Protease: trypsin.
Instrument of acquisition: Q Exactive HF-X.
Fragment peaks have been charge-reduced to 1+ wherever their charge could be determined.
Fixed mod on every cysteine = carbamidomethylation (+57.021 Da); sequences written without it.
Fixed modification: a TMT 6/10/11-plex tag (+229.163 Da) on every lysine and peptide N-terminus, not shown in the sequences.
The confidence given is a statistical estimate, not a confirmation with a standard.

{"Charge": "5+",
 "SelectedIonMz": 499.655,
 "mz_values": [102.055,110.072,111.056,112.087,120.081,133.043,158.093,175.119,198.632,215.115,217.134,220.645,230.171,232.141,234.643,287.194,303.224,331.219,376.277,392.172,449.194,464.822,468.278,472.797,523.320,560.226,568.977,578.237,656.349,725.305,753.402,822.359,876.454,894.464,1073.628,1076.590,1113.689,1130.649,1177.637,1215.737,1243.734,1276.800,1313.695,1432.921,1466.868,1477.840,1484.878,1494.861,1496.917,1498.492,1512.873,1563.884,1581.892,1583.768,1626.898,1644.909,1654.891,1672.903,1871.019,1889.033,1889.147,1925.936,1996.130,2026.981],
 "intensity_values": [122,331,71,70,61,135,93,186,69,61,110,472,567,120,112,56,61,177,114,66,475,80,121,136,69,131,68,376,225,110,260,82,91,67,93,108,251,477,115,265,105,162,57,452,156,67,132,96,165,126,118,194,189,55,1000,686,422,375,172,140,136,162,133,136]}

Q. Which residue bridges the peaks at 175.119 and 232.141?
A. That is a gap of 57.022, so it matches glycine (G) (residue mass 57.021).

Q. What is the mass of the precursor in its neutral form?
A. A neutral mass of 2493.239 Da follows from (m/z − 1.00728) × 5.

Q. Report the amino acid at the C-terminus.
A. Arginine [R].

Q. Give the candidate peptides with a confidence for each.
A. THTGERPFKCPFEGCGR - 99%

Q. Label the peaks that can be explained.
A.
1644.909	a10
230.171	cleaved tag
449.194	y4
1654.891	b10-H2O
578.237	y5
1672.903	b10
110.072	H immonium
175.119	y1
331.219	b1
1925.936	y14
2026.981	y15
133.043	C(cam) immonium
1484.878	a9
560.226	y5-H2O
102.055	E immonium
468.278	b2
232.141	y2
1512.873	b9
234.643	b2^2+
725.305	y6
1494.861	b9-H2O
158.093	y1-NH3
822.359	y7
112.087	R-NH3 immonium
894.464	b6-NH3
392.172	y3
120.081	F immonium
303.224	a1
215.115	y2-NH3
1583.768	y11

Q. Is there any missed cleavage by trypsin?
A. missed=1; after K9.

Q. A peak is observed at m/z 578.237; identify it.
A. What appears at m/z 578.237 is y5, namely the last 5 residues (EGCGR), charge 1+.

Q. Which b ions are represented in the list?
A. b1, b2, b9 and b10.

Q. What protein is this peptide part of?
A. Zinc finger protein 143 (ZNF143, P52747), residues 320 to 336.